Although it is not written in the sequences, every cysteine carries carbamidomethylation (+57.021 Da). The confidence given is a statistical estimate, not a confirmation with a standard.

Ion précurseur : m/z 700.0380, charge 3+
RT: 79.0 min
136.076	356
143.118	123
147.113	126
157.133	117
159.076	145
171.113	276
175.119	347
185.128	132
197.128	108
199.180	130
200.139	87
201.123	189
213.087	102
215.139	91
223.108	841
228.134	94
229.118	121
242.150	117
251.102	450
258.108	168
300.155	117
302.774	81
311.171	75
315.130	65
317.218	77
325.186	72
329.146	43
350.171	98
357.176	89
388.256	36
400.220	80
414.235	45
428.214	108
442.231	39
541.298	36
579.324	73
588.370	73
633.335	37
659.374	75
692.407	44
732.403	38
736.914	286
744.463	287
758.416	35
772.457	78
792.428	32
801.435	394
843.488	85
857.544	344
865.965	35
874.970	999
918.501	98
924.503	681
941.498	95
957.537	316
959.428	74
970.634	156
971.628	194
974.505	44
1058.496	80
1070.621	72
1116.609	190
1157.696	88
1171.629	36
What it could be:
#1 SYVFESLRPTPELSFAVR [high, 99%]
PTMs: none; Calculated mass: 2097.0895 Da; Precursor error: +1.3 ppm; Intensity explained: 54%; Backbone bonds with an ion: 9 of 17; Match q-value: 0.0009; Precursor neutral mass: 2097.092 Da; Order not fixed by the main ion series: S1-Y2, S6-R8, P9-T10, P11-E12, S14-V17
Marked peaks:
m/z 136.08: imm(Y)
m/z 143.12: internal-AV-CO
m/z 171.11: internal-AV
m/z 175.12: y1
m/z 201.12: internal-SL
m/z 223.11: a2
m/z 251.10: b2
m/z 350.17: b3
m/z 579.32: y5
m/z 692.41: y6
m/z 736.91: y13++
m/z 792.43: y14-H2O++
m/z 801.44: y14++
m/z 865.97: y15-H2O++
m/z 874.97: y15++
m/z 918.50: y8
m/z 924.50: y16++
m/z 1116.61: y10

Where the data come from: Peptides were generated by digestion with trypsin. Data acquired on Q Exactive.